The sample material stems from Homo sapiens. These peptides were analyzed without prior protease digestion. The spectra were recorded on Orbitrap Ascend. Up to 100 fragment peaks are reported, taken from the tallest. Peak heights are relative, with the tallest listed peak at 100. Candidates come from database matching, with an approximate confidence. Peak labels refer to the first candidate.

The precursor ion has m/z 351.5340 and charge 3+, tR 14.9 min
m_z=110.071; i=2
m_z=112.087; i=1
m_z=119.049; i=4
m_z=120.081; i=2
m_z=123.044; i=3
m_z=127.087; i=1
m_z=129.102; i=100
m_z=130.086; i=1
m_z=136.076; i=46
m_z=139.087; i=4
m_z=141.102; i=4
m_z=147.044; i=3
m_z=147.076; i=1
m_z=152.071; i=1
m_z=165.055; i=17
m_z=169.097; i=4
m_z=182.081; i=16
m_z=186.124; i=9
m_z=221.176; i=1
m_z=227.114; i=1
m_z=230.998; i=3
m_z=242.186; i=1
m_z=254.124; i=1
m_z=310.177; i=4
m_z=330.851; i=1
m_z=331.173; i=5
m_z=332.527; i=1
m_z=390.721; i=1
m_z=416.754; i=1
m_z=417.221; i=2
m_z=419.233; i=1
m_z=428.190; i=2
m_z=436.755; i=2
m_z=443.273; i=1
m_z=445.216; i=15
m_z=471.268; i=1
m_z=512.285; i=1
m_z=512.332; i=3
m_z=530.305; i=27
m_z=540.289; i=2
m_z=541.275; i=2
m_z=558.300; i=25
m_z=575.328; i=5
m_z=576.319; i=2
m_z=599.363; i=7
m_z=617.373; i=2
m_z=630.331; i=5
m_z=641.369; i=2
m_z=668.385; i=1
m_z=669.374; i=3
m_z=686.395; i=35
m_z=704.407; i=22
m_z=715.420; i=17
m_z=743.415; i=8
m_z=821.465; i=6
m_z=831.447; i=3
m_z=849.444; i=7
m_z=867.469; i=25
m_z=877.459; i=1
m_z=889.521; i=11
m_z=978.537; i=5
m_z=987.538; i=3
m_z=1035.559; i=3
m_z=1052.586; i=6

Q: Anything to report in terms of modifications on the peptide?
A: No modification to report.

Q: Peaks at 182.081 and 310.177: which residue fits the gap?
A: Gap: 128.096 | Match: lysine (K) | Residue mass: 128.095

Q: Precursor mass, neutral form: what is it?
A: With 1.00728 as the proton mass, (m/z − 1.00728) × 3 = 1051.580 Da.

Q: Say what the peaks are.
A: 112.087: Imm-R-17 | 136.076: Imm-Y | 147.076: y2-17^2 | 169.097: b2-17 | 182.081: y1 | 186.124: b2 | 310.177: y2 | 331.173: int(SSR) | 332.527: y8^3 | 390.721: y6^2 | 445.216: int(SSRN) | 471.268: int(SRNL) | 512.332: int(RNLK) | 630.331: b6 | 715.420: a7 | 743.415: b7 | 867.469: y7 | 978.537: y8-17 | 1052.586: precursor

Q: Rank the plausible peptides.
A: GKSSRNLKY - 99%